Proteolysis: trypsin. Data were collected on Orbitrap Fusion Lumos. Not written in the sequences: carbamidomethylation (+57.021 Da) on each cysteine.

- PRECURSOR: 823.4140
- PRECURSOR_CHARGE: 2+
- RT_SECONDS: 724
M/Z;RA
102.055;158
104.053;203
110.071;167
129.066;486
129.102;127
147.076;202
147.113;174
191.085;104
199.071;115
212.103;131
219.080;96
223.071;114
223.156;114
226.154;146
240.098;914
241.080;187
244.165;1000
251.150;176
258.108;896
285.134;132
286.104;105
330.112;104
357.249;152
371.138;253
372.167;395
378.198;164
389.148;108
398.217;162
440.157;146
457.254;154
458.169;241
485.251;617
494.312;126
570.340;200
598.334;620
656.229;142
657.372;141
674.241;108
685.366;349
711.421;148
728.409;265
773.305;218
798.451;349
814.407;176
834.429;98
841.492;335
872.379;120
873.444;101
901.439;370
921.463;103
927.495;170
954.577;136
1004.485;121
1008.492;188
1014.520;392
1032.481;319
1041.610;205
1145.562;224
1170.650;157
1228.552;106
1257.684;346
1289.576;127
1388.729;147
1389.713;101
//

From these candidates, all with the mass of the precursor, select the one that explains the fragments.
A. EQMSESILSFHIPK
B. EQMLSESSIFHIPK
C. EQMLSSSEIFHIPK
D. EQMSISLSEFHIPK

Option A. Matched b and y ions: 14 for A, 10 for B, 9 for C and 10 for D.

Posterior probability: 99%
Fragment annotation: 102.055 (a(1)) | 104.053 (imm(M)) | 110.071 (imm(H)) | 129.102 (y(1)-H2O) | 147.113 (y(1)) | 191.085 (int MS-CO) | 219.080 (int MS) | 223.156 (int HI-CO) | 226.154 (y(2)-H2O) | 240.098 (b(2)-H2O) | 241.080 (b(2)-NH3) | 244.165 (y(2)) | 251.150 (int HI) | 258.108 (b(2)) | 285.134 (int FH) | 357.249 (y(3)) | 371.138 (b(3)-H2O) | 372.167 (int SFH) | 389.148 (b(3)) | 398.217 (int FHI) | 458.169 (b(4)-H2O) | 485.251 (int LSFH) | 494.312 (y(4)) | 674.241 (b(6)-H2O) | 728.409 (y(6)) | 814.407 (precursor-H2O(2+)) | 841.492 (y(7)) | 954.577 (y(8)) | 1041.610 (y(9)) | 1170.650 (y(10)) | 1257.684 (y(11)) | 1289.576 (b(11)) | 1388.729 (y(12))